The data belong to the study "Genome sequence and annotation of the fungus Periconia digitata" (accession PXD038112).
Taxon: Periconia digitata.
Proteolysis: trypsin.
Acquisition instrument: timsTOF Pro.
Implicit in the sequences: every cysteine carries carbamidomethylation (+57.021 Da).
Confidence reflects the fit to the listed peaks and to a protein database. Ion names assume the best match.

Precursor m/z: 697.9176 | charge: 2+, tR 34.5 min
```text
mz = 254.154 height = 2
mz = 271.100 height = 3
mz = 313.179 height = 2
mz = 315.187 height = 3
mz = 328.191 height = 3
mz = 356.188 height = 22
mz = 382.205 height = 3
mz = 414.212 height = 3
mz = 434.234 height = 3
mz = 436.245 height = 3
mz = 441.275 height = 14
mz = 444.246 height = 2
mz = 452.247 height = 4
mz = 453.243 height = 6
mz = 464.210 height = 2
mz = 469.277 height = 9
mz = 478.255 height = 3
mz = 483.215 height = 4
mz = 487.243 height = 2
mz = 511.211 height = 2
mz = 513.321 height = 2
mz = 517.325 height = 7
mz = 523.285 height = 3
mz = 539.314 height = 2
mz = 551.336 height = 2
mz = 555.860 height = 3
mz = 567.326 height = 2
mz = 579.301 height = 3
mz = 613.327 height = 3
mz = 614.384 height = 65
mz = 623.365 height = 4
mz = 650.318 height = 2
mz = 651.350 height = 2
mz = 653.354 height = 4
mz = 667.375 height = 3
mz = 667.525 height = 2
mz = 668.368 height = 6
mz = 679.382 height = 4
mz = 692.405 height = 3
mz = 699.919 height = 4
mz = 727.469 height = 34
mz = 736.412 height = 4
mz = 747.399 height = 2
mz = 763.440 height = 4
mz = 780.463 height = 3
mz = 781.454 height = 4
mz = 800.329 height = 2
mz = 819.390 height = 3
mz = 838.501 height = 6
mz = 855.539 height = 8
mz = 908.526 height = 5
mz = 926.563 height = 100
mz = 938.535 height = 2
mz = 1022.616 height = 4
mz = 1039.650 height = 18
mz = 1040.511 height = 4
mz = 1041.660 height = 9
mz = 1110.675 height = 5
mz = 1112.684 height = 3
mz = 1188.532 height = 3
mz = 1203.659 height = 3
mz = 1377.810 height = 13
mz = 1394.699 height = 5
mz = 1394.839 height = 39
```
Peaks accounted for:
517.325  y5
614.384  y6
727.469  y7
855.539  y8
926.563  y9
1039.650  y10
1110.675  y11
356.188  b4
469.277  b5
668.368  b7
781.454  b8
838.501  y8-NH3
1022.616  y10-NH3
452.247  b5-NH3
523.285  b6-NH3
651.350  b7-NH3
763.440  b8-H2O
1394.839  precursor
Proposed peptides:
* LGNAIAQLPGLSLK [0.99]
Mass error: -6.2 ppm; Explained intensity: 67%; Bonds covered: 7 of 13; Protein: Nucleolar protein 58 (PDIGIT_LOCUS15381, A0A9W4UWE8); Location: 93-106; Taxon: Periconia digitata; Order not shown by the fragments: L1-N3, G10-K14